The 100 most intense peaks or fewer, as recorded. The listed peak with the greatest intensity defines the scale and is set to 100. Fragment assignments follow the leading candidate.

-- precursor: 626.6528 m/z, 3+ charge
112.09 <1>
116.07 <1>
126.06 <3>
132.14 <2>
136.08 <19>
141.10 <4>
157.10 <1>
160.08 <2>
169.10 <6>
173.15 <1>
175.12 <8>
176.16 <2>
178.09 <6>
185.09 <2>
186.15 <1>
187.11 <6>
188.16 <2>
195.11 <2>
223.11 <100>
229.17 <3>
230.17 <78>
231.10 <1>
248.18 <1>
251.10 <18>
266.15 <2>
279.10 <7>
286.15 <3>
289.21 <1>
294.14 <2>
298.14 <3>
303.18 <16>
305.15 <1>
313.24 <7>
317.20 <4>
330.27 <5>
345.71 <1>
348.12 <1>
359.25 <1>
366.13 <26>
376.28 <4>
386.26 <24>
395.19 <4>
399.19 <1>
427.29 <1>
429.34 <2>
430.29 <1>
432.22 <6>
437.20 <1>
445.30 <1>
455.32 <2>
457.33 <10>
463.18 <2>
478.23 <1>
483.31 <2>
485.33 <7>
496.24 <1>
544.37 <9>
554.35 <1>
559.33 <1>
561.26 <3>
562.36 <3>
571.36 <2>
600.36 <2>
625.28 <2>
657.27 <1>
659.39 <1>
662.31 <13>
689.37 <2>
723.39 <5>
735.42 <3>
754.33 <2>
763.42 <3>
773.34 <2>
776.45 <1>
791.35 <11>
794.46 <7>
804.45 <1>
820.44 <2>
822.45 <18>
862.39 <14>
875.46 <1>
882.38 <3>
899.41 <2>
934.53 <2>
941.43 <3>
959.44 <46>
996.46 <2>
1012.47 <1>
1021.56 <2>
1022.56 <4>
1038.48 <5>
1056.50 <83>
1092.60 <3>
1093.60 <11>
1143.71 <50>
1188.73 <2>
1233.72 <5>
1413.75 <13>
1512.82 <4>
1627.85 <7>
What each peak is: 112.09 imm R-17, 136.08 imm Y, 141.10 int(PA-28), 169.10 int(PA), 175.12 y1, 195.11 int(PP), 223.11 a2, 230.17 cleaved tag, 231.10 int(ET), 251.10 b2, 266.15 int(PPA), 279.10 int(YD), 286.15 y2-17, 298.14 int(PAE), 303.18 y2, 348.12 b3-18, 366.13 b3, 395.19 int(PPAE), 399.19 int(PAET), 429.34 int(VK[TMT6plex]-28), 432.22 y3, 455.32 int(K[TMT6plex]P), 457.33 int(VK[TMT6plex]), 496.24 int(PPAET), 561.26 y4, 625.28 int(PPAETE), 657.27 int(PAETEE), 662.31 y5, 735.42 int(YDVK[TMT6plex]), 773.34 y6-18, 791.35 y6, 794.46 a5, 804.45 b5-18, 822.45 b5, 862.39 y7, 941.43 y8-18, 959.44 y8, 1038.48 y9-18, 1056.50 y9, 1413.75 y10, 1512.82 y11, 1627.85 y12
Proposed sequence: SYDVK[TMT6plex]PPAETEEQR
Confidence in the match: 99%
Mods: a TMT 6/10/11-plex tag on K5
Formula: C78[13C]4H129N20[15N]O29
Intensity explained: 71%
Backbone bonds with an ion: 12 of 13
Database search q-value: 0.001
Organism: Staphylococcus aureus
Observed mass: 1876.937 Da
Stretches of unproven order: S1-Y2

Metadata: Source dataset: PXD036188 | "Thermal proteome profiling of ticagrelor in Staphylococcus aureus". The sample originates from Staphylococcus aureus. Sample conditions: tmt mix: ticagrelor doses and temperatures (2D thermal proteome profiling). Digest: trypsin. The data come from Q Exactive.